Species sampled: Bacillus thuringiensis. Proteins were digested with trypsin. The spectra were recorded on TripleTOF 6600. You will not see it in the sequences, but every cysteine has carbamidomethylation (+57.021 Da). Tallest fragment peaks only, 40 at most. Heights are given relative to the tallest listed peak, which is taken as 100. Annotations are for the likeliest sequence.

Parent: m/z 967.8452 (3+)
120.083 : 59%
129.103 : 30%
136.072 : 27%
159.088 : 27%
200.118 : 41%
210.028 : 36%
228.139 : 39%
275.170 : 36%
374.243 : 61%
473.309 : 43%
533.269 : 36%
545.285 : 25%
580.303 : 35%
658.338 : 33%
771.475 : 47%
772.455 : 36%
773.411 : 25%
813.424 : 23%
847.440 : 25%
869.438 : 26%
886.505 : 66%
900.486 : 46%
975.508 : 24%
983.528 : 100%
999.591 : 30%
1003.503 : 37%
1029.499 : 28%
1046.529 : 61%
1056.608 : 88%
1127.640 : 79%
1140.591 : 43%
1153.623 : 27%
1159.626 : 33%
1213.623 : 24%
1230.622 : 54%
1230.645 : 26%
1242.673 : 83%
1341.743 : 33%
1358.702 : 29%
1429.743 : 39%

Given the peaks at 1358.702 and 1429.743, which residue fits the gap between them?
It works out to 71.041, which fits alanine (A) (residue mass 71.037).

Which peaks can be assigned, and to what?
275.170 y2, 374.243 y3, 473.309 y4, 771.475 y7, 886.505 y8, 999.591 y9, 1056.608 y10, 1127.640 y11, 1242.673 y12, 1341.743 y13, 533.269 b6, 847.440 b9, 975.508 b10, 1046.529 b11, 1159.626 b12, 1230.645 b13, 1358.702 b14, 1429.743 b15, 129.103 y1-H2O, 1029.499 b11-NH3, 1213.623 b13-NH3, 120.083 imm(F)

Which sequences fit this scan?
TGGVAFSNLQALAQAMVDAGIDGQIVVQK (firm, 99%)

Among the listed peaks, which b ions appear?
b6, b9, b10, b11, b12, b13, b14 and b15.